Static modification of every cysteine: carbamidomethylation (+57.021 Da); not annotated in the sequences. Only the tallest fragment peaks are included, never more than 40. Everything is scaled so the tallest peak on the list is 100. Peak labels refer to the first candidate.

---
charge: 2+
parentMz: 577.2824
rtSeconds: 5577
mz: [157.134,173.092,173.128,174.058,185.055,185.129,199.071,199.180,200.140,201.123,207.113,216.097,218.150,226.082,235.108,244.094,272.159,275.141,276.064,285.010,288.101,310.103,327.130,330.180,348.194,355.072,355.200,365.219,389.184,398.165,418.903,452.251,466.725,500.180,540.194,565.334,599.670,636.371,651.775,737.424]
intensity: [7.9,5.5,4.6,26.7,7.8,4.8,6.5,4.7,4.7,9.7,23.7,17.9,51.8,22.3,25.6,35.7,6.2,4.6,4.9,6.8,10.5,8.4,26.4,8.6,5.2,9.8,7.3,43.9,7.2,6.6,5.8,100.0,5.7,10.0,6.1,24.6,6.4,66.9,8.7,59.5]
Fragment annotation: 218.150 -> y2, 365.219 -> y3, 452.251 -> y4, 565.334 -> y5, 636.371 -> y6, 737.424 -> y7, 174.058 -> b1, 288.101 -> b2, 200.140 -> y2-H2O, 201.123 -> y2-NH3, 348.194 -> y3-NH3, 500.180 -> b4-H2O, 157.134 -> internal AI-CO, 173.092 -> internal TA, 185.129 -> internal AI, 207.113 -> internal SF-CO, 216.097 -> internal NE-CO, 226.082 -> internal NE-H2O, 235.108 -> internal SF, 244.094 -> internal NE, 272.159 -> internal AIS
Assignment: (+42.01)-MNETAISFAK
Confidence: 0.99
Modifications: acetylation on the N-terminus; Molecular formula: C50H80N12O17S; Calculated monoisotopic mass: 1152.5485 Da; Precursor error: +1.5 ppm; Matched intensity: 79%; Stretches of unproven order: A9-K10

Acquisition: The study asks how the proteome of the anoxia-tolerant crucian carp responds to anoxia and reoxygenation. Brain, heart and liver from fish kept in normoxia, five days of anoxia, or five days of anoxia plus one day of reoxygenation (six fish per group) were analysed by label-free proteomics. Experimental condition: organism: Carassius carassius. The peptides come from proteins digested with trypsin. Spectra were acquired on Q Exactive.